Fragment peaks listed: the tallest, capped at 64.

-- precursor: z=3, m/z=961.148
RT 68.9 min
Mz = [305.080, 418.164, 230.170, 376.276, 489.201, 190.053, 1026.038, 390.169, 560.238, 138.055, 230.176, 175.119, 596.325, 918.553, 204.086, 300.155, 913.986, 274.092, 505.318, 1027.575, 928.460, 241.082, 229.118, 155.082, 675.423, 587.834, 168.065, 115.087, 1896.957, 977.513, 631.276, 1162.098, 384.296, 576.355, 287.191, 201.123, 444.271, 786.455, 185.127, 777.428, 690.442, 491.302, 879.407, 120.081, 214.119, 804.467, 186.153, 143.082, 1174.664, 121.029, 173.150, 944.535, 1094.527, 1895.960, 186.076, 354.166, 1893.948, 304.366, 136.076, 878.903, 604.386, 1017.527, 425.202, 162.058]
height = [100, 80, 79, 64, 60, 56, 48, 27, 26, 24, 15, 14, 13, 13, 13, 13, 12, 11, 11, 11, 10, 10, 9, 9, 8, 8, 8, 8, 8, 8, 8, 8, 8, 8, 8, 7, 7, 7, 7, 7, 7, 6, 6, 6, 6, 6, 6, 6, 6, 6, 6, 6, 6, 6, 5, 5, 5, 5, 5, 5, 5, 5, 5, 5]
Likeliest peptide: [+42.0106]-M[+15.9949]DLAAAAEPGAGSQHLEVRDEVAEK[+229.1629] - 99%
PTMs: acetylation on the N-terminus, oxidation on M1 and a TMT 6/10/11-plex tag on K25; Chemical formula: C118[13C]4H198N33[15N]O44S; Calculated monoisotopic mass: 2880.4126 Da; Source protein: DNA replication licensing factor MCM6 (MCM6, Q14566); Position in protein: 1-25; Observed mass: 2880.422 Da; Residues whose order the peaks leave open: A7-E8, G10-Q14, H15-E17, V18-D20
Peaks accounted for:
* 376.276 = y1
* 505.318 = y2
* 576.355 = y3
* 675.423 = y4
* 804.467 = y5
* 1174.664 = y8
* 587.834 = y8++
* 777.428 = y11++
* 977.513 = y16++
* 1026.038 = y17++
* 190.053 = b1
* 305.080 = b2
* 418.164 = b3
* 489.201 = b4
* 560.238 = b5
* 631.276 = b6
* 786.455 = y5-H2O
* 1017.527 = y17-NH3++
* 241.082 = b2-CH4SO
* 354.166 = b3-CH4SO
* 425.202 = b4-CH4SO
* 162.058 = a1
* 390.169 = a3
* 115.087 = int AA-CO
* 143.082 = int AA
* 155.082 = int PG
* 185.127 = int LA
* 201.123 = int DL-CO
* 214.119 = int AAA
* 229.118 = int DL
* 300.155 = int DLA
* 230.170 = whole tag

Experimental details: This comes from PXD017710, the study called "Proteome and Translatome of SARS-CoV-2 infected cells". The origin of the sample is Homo sapiens. Sample details: run type: fraction series; material: cells; fraction: 1. The sample was digested using trypsin. The spectra come from Q Exactive HF, and fragmentation was by HCD.